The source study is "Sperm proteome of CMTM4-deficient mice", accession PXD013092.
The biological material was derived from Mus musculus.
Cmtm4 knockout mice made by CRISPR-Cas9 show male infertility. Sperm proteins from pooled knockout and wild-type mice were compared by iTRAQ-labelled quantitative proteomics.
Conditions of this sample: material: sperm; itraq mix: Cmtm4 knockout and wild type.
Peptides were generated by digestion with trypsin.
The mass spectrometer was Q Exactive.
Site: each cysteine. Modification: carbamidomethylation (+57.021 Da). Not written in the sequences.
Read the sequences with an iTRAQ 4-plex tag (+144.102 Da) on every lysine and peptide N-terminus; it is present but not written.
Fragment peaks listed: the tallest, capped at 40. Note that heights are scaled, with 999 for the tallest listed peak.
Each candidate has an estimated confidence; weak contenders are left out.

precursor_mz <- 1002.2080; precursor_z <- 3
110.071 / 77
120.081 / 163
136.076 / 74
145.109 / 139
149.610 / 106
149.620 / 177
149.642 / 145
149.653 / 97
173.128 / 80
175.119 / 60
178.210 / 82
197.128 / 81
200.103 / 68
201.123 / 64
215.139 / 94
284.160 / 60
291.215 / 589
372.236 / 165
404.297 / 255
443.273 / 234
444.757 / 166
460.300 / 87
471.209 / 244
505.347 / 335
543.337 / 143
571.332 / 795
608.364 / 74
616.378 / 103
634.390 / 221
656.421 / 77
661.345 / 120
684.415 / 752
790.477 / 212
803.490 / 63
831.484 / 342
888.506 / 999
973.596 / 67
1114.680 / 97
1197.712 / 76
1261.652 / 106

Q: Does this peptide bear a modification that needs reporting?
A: No reportable modification.

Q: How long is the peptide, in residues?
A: Peptide length = 26 residues.

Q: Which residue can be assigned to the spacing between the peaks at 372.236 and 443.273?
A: Delta = 71.037; match: alanine (A) (residue mass 71.037).

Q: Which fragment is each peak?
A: y1 = 291.215, y2 = 404.297, y3 = 505.347, y4 = 634.390, y6 = 790.477, y11 = 1261.652, b2 = 372.236, b3 = 443.273, b4 = 571.332, b5 = 684.415, b6 = 831.484, b7 = 888.506, b9 = 1114.680, y4-H2O = 616.378, b10-H2O = 1197.712, a4 = 543.337, a5 = 656.421, a6 = 803.490, TV-CO internal = 173.128, LT-H2O internal = 197.128, QA internal = 200.103, TV internal = 201.123, LT internal = 215.139, Imm-F = 120.081, whole tag = 145.109

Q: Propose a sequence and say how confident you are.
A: VQAQLFGILTVTAQEGGNNEGVETIK
Confidence: secure

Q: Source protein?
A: Mitochondria-eating protein (Spata18, Q0P557), residues 50 to 75.